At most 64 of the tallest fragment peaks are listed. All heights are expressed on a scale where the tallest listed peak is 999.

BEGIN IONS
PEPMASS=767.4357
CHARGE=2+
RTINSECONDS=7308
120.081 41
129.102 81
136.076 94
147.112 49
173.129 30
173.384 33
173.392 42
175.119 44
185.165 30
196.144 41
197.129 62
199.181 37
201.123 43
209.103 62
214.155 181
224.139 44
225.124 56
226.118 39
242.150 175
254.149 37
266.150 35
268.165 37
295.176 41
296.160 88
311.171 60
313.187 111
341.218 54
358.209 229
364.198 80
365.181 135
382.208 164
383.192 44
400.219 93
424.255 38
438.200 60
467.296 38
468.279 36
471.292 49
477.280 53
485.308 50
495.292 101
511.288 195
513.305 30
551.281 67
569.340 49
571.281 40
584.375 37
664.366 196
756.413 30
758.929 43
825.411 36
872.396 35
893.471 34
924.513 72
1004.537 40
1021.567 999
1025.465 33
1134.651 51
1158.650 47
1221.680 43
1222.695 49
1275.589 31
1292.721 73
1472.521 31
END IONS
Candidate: QLASLPPAGDILPNK [confident, 99%]
Monoisotopic mass: 1532.8562 Da | Error: +0.4 ppm | Matched intensity: 68% | Bond coverage: 9 of 14 | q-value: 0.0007 | Termini: one end was not made by the enzyme | Stretches of unproven order: Q1-L2, P7-D10, P13-N14
Explained peaks: 147.112 y1, 358.209 y3, 471.292 y4, 584.375 y5, 924.513 y9, 1021.567 y10, 511.288 y10++, 1134.651 y11, 1221.680 y12, 1292.721 y13, 242.150 b2, 313.187 b3, 400.219 b4, 513.305 b5, 129.102 y1-H2O, 1004.537 y10-NH3, 224.139 b2-H2O, 225.124 b2-NH3, 295.176 b3-H2O, 296.160 b3-NH3, 382.208 b4-H2O, 383.192 b4-NH3, 495.292 b5-H2O, 1158.650 b12-H2O, 214.155 a2, 485.308 a5, 758.929 precursor-NH3++, 173.129 SL-CO internal, 201.123 SL internal, 226.118 PAG internal, 266.150 PPA internal, 438.200 PPAGD internal, 551.281 PPAGDI internal

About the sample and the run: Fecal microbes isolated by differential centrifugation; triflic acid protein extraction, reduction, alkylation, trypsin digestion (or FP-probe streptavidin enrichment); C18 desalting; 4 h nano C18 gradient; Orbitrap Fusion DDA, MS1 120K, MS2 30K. The protease used was trypsin. The mass spectrometer used was Orbitrap Fusion, with HCD as the fragmentation method.